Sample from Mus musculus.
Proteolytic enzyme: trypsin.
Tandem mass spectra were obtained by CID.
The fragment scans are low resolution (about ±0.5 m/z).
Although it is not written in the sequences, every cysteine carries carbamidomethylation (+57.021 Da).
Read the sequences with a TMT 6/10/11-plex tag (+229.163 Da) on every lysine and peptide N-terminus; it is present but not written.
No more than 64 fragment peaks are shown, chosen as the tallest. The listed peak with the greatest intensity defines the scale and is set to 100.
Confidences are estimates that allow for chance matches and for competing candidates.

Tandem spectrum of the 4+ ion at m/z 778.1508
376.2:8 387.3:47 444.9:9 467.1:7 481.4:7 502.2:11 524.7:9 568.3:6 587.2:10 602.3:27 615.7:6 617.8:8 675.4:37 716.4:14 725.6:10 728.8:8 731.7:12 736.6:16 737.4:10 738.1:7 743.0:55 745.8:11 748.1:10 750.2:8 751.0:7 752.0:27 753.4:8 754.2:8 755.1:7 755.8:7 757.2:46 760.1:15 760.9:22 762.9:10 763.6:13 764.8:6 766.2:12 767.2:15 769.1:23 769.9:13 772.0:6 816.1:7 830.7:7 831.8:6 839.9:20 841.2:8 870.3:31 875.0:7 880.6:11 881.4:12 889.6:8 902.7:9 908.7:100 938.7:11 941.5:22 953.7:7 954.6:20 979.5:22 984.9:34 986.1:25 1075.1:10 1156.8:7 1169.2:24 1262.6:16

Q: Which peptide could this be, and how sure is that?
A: KPNYSSVDLSEVEWEDRDDVLR 99%

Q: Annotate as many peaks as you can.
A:
mz,ion
387.3,y_3
502.2,y_4
444.9,y_7++
602.3,y_9++
716.4,y_11++
938.7,y_15++
1075.1,y_18++
1156.8,y_19++
1262.6,y_21++
587.2,b_1
481.4,b_4++
568.3,b_6++
617.8,b_7++
675.4,b_8++
839.9,b_11++
889.6,b_12++
1169.2,b_16++
870.3,b_18+++
908.7,b_19+++
772.0,y_12-H2O++